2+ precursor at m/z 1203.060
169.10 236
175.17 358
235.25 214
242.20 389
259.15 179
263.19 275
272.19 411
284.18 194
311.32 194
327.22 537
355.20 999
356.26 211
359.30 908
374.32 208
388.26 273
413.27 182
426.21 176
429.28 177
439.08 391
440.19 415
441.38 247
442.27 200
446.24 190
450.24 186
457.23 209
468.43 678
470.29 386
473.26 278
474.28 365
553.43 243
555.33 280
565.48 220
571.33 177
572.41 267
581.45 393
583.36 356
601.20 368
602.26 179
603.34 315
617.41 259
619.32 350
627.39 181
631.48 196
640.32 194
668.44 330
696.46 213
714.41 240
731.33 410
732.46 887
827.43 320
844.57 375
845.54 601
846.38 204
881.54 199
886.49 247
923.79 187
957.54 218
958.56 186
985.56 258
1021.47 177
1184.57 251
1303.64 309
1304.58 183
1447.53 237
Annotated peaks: 175.17 y(1) | 272.19 y(2) | 359.30 y(3) | 473.26 y(4) | 731.33 y(6) | 1303.64 y(12) | 263.19 b(2) | 619.32 b(6) | 732.46 b(7) | 845.54 b(8) | 958.56 b(9) | 457.23 b(4)-H2O | 601.20 b(6)-H2O | 827.43 b(8)-H2O | 235.25 a(2) | 714.41 b(7)-H2O or y(6)-NH3 | 846.38 b(8) iso1 | 1304.58 y(12) iso1
Proposed peptide: DFN[+0.9840]PSGIILSGGPESTTEENSPR, highly likely
Modifications: deamidation on N3; Intensity explained: 34%; Measured neutral mass: 2404.105 Da; Stretches of unproven order: D1-F2, N3-G6, S10-G11, G12-T17

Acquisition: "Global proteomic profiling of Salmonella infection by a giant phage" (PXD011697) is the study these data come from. Experimental condition: organism: Salmonella enterica serovar Typhimurium; material: cells; medium: M9CA medium with glucose. The digesting enzyme was trypsin. Mass spectrometer used: Orbitrap Fusion Lumos. Expect fragment mass errors of up to 0.5 m/z.